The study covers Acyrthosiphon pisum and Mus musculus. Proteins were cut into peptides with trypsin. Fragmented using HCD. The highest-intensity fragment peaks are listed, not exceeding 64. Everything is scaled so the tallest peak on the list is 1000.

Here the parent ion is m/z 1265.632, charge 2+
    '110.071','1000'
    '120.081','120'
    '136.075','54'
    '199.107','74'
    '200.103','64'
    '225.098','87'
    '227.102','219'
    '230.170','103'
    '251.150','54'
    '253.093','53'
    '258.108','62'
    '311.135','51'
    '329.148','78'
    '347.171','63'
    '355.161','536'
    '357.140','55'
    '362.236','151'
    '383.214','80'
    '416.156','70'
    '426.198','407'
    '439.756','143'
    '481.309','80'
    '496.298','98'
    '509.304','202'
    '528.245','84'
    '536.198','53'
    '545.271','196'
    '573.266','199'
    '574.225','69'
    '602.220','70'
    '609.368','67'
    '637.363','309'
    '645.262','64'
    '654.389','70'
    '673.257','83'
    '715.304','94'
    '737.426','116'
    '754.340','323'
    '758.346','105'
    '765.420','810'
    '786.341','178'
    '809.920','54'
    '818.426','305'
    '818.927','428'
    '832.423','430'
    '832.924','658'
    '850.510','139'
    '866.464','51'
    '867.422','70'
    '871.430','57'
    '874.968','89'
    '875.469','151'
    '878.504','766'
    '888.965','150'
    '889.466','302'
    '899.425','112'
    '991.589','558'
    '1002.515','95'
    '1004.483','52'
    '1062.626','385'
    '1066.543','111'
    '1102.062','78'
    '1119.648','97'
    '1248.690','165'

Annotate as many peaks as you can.
329.15 is y2 +FY; 528.25 is y4 +QA; 754.34 is y6 +PE; 867.42 is y7 +L; 1004.48 is y8 +H; 362.24 is b1 +[+304.2071]-G; 509.30 is b2 +F; 637.36 is b3 +Q; 765.42 is b4 +Q; 878.50 is b5 +I; 991.59 is b6 +L; 1062.63 is b7 +A; 1119.65 is b8 +G; 1248.69 is b9 +E; 832.42 is b12²⁺ +YDH; 888.97 is b13²⁺ +L; 481.31 is a2; 609.37 is a3; 737.43 is a4; 850.51 is a5; 199.11 is internal PE-CO; 200.10 is internal QA; 225.10 is internal DH-CO; 227.10 is internal PE; 251.15 is internal HL; 253.09 is internal DH; 258.11 is internal EQ; 347.17 is internal QAF; 355.16 is internal PEQ; 416.16 is internal YDH; 426.20 is internal PEQA; 573.27 is internal PEQAF; 110.07 is imm(H); 120.08 is imm(F); 136.08 is imm(Y); 832.92 is b12²⁺ iso1; 889.47 is b13²⁺ iso1

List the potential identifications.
{"[+304.2071]-GFQQILAGEYDHLPEQAFY": 0.99}